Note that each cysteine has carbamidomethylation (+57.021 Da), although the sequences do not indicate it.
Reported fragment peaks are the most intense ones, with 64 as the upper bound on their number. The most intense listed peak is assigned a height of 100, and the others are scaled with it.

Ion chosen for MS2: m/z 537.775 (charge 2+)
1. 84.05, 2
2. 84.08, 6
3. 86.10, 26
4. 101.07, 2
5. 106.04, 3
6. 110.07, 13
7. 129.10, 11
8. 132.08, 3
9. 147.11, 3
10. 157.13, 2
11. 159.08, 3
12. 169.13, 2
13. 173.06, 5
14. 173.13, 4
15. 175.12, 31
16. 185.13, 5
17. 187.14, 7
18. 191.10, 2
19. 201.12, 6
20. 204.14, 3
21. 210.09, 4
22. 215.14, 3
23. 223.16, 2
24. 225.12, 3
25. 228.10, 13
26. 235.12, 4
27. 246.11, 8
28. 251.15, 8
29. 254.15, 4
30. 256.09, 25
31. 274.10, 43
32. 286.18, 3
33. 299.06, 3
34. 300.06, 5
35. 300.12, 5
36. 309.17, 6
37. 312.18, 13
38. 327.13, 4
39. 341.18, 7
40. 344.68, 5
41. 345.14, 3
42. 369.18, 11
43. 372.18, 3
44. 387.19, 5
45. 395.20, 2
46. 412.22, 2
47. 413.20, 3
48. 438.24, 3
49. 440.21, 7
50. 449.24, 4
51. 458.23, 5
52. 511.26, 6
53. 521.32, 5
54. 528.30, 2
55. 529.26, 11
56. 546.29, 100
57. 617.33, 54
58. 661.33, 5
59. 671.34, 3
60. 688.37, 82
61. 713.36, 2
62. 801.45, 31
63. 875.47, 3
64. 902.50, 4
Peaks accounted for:
y1 175.12
y2 312.18
y3 449.24
y4 546.29
y5 617.33
y5(2+) 309.17
y6 688.37
y6(2+) 344.68
y7 801.45
y8 902.50
b2 173.06
b3 274.10
b4 387.19
b5 458.23
b6 529.26
y6-17 671.34
b3-18 256.09
b4-18 369.18
b5-18 440.21
b6-18 511.26
a3 246.11
internal LA-28 157.13
internal GT 159.08
internal LA 185.13
internal TL-28 187.14
internal TL 215.14
internal PH 235.12
internal TLA 286.18
internal PHH 372.18
Imm-L/I 86.10
Imm-H 110.07
Call: DGTLAAPHHR
Confidence: 99%
Could also be: nothing close
PTMs: none | Monoisotopic mass: 1073.5366 Da | Explained intensity: 80% | Backbone bonds with an ion: 8 of 9 | Protein: uroporphyrinogen-III C-methyltransferase (sumT, A0ABY3ZCP1) | Residues: 154-163 | Taxon: Streptomyces rimosus | Measured neutral mass: 1073.535 Da

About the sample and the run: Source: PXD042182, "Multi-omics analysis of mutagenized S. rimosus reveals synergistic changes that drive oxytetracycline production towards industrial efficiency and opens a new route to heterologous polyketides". Taxonomy: Streptomyces rimosus subsp. rimosus. Recorded for this sample: material: cells. The digestion used trypsin. Analysis was carried out on Q Exactive HF. The software merged each recognised isotope cluster into one peak at charge 1.